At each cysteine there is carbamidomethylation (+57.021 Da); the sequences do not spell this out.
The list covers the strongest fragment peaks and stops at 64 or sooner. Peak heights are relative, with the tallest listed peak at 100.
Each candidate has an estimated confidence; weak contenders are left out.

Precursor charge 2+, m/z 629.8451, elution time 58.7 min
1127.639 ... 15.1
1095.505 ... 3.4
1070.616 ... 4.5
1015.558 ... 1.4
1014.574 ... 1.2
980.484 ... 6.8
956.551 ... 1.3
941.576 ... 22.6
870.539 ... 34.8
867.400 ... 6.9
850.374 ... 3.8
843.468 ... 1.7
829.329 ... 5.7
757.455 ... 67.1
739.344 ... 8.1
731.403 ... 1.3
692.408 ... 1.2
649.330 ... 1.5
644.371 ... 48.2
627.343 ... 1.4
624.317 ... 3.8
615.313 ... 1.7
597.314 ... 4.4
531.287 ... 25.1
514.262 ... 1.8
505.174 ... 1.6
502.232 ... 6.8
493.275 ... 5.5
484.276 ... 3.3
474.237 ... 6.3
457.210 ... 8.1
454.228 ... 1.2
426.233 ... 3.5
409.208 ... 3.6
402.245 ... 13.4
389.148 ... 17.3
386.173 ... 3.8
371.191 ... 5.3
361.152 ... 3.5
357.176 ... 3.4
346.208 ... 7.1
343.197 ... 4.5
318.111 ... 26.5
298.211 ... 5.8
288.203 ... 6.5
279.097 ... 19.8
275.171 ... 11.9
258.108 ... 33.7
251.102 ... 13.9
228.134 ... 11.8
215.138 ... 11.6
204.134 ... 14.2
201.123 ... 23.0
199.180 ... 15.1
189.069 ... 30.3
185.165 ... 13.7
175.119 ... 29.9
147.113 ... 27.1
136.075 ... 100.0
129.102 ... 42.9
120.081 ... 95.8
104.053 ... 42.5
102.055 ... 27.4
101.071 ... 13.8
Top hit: MGEALLLENLR - almost certain, 99%
Modified residues: none; Calculated monoisotopic mass: 1257.6751 Da; Error: +0.4 ppm; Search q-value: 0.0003; Residues the ladder does not order: none
Assigned peaks: 757.455 y6; 644.371 y5; 104.053 Imm-M; 870.539 y7; 258.108 internal-GEA; 189.069 b2; 175.119 y1; 102.055 Imm-E; 318.111 b3; 531.287 y4; 941.576 y8; 389.148 b4; 1127.639 y10; 402.245 y3; 228.134 internal-NL; 502.232 b5; 288.203 y2; 474.237 a5; 298.211 internal-ALL; 371.191 internal-GEAL; 1070.616 y9; 361.152 a4; 357.176 internal-LEN; 514.262 y4-NH3; 615.313 b6; 627.343 y5-NH3

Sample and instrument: The peptides result from digestion with trypsin. The measurements were made on Q Exactive HF.